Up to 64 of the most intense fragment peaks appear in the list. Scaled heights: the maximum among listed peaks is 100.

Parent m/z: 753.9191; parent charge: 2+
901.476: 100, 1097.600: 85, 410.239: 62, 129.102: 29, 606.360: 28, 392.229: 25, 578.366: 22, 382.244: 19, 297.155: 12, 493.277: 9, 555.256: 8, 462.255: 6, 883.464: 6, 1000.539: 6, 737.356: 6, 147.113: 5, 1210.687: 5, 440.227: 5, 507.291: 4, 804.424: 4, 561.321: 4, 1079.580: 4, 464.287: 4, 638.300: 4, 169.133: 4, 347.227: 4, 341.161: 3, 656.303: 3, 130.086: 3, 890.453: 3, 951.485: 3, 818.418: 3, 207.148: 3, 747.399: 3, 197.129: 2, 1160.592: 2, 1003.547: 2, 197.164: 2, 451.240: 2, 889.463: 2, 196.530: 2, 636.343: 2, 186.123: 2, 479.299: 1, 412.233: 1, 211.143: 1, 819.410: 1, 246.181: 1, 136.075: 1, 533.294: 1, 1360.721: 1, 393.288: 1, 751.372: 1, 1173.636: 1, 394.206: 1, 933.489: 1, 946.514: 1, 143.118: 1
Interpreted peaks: 147.113 -> y1 +K | 246.181 -> y2 +V | 347.227 -> y3 +T | 462.255 -> y4 +D | 561.321 -> y5 +V | 747.399 -> y6 +W | 804.424 -> y7 +G | 901.476 -> y8 +P | 451.240 -> y8++ | 1000.539 -> y9 +V | 1097.600 -> y10 +P | 1210.687 -> y11 +L | 297.155 -> b3 +[Gln->pyro-Glu]-QGK | 410.239 -> b4 +L | 507.291 -> b5 +P | 606.360 -> b6 +V | 946.514 -> b9 +PGW | 1360.721 -> b13 | 129.102 -> y1-H2O | 130.086 -> y1-NH3 | 394.206 -> y7-NH3++ | 883.464 -> y8-H2O | 1079.580 -> y10-H2O | 392.229 -> b4-H2O | 382.244 -> a4 | 479.299 -> a5 | 578.366 -> a6 | 169.133 -> internal PV-CO | 186.123 -> internal GK | 197.129 -> internal PV | 211.143 -> internal LP | 341.161 -> internal PGW | 440.227 -> internal VPGW | 555.256 -> internal PGWVD | 656.303 -> internal PGWVDT
Possible identities:
* [Gln->pyro-Glu]-QGKLPVPGWVDTVK, probability 0.99
Modifications: cyclisation to pyroglutamate on the N-terminus | Formula: C71H111N17O19 | Protein match: 40S ribosomal protein S19 (SMACR_02105, A0A8S8ZGC6) | Residues: 26-39 | Observed mass: 1505.824 Da | Order not fixed by the main ion series: Q1-K3

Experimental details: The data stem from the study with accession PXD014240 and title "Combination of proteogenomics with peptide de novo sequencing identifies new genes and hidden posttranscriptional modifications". Source organism: Sordaria macrospora. Sample conditions: strain: R19027 (wild type); genotype: wild type; genome: PRJNA391581; material: mycelium; time: 7 days; medium: BMM liquid medium; method: trypsin digestion, pH 8. Digestion was done with trypsin.